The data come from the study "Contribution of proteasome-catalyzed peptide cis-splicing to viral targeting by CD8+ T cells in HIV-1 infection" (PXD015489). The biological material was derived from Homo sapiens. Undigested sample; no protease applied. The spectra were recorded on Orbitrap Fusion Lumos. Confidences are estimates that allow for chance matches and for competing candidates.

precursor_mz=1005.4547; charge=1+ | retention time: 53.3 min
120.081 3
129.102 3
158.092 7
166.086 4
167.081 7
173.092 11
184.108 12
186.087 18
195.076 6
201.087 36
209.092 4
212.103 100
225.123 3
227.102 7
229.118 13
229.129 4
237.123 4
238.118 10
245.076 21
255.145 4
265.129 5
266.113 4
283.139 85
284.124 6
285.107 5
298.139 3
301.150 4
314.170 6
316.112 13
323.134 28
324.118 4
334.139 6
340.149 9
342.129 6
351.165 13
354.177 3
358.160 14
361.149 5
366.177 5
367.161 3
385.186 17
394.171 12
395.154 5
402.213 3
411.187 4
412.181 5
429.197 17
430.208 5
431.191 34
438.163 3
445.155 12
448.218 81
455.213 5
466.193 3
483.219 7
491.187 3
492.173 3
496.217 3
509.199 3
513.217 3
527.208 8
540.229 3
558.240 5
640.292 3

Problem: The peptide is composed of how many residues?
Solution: Number of residues: 9.

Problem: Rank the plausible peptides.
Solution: AEIDEPNAF
Confidence: 0.99

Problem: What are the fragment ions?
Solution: y1 (166.09), y2 (237.12), y3 (351.17), y4 (448.22), b2 (201.09), b3 (314.17), b4 (429.20), b5 (558.24), y4-18 (430.21), y4-17 (431.19), b4-18 (411.19), b5-18 (540.23), a2 (173.09), int(PNA) (283.14), int(DEP-18) (324.12), int(EID-18) (340.15), int(DEP) (342.13), int(EID) (358.16), int(EPNA) (412.18), int(IDEP) (455.21), imm F (120.08)

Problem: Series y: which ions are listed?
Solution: y1, y2, y3 and y4.

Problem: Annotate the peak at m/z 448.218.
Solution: m/z 448.218: y4, the last 4 residues (PNAF), charge 1+.

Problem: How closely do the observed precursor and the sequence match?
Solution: The m/z should be 1005.4524 in theory, so the error is +2.3 ppm.